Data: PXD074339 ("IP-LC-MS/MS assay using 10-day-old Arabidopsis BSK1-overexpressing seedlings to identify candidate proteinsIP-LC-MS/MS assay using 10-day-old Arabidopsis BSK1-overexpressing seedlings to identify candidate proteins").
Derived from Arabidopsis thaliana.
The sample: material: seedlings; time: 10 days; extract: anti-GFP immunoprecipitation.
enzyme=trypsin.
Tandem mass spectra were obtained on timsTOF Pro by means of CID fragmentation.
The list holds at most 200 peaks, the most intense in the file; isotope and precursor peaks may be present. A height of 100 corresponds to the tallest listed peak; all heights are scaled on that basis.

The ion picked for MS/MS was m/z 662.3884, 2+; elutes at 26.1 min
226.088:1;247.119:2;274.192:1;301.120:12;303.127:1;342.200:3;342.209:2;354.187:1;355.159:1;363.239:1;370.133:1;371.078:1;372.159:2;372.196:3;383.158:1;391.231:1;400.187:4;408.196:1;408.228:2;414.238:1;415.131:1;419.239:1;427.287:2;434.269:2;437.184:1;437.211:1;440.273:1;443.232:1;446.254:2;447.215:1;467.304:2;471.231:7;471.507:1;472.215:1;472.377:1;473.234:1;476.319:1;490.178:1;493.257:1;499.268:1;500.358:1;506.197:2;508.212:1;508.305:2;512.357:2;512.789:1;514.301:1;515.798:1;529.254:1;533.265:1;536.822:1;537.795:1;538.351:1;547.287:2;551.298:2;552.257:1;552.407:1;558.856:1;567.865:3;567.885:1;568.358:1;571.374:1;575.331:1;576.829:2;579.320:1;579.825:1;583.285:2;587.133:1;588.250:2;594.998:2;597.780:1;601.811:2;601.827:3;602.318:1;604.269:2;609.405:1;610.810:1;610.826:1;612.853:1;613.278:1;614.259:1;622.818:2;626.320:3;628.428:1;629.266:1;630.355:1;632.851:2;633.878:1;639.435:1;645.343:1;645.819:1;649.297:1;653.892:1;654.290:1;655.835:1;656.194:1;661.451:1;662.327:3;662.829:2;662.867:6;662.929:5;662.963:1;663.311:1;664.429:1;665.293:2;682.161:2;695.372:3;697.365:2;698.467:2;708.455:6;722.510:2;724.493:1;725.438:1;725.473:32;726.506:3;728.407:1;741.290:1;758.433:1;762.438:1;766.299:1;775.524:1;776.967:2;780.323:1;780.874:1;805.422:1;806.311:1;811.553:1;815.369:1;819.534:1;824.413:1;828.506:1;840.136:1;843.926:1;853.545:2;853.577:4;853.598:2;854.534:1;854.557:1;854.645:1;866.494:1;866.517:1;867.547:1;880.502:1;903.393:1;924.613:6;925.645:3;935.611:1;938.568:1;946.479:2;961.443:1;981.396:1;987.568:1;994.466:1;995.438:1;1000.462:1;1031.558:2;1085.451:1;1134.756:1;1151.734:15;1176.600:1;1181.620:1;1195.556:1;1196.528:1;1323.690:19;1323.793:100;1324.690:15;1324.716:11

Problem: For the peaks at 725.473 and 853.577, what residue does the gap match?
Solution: The separation is 128.104, consistent with lysine (K) at residue mass 128.095.

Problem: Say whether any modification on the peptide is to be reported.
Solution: No, none to report.

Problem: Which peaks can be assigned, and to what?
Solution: y2 +VR (274.192), y4 +II (500.358), y6 +GA (628.428), y7 +P (725.473), y7^2 (363.239), y8 +K (853.577), y8^2 (427.287), y9 +A (924.613), y11 +QV (1151.734), y12^2 +D (633.878), b3 +GDQ (301.120), b4 +V (400.187), b5 +A (471.231), b12^2 (575.331), y7-17 (708.455), y11-17^2 (567.865), b4-17 (383.158), a5 (443.232), prec-17^2 (653.892), prec (1323.793)

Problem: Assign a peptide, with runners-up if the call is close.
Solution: GDQVAKPGAIIVR (prob. 99%)

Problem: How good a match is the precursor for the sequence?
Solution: Since the calculated m/z is 662.3908, the error works out to -3.6 ppm.

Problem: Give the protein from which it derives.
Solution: Large ribosomal subunit protein bL27c (RPL27, Q9FLN4), residues 84 to 96 (shared; other genes: 5).

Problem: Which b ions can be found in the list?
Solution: b3, b4, b5 and b12.

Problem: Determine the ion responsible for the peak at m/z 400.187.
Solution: m/z 400.187 = b4; the first 4 residues (GDQV), charge 1+.